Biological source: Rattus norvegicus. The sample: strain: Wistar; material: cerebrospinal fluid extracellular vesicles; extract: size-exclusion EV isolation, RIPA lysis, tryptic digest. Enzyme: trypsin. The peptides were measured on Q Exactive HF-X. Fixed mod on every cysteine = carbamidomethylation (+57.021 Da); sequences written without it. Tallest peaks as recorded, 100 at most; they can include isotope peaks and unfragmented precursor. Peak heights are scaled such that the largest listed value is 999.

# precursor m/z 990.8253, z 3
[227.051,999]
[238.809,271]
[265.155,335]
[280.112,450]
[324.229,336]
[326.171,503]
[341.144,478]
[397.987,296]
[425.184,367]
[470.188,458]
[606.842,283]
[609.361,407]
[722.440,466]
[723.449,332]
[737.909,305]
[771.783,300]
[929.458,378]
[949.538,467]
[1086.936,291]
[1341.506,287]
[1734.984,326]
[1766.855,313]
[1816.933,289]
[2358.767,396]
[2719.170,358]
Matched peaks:
  265.155 y2
  324.229 b3
  425.184 y3
  722.440 b7
  723.449 b7 iso1
Peptide candidates:
1) LPIIDVAPLDIGAPDQEFGMDIGPACFV (prob. 60%)
2) none of these (prob. 40%)
Observed mass: 2969.454 Da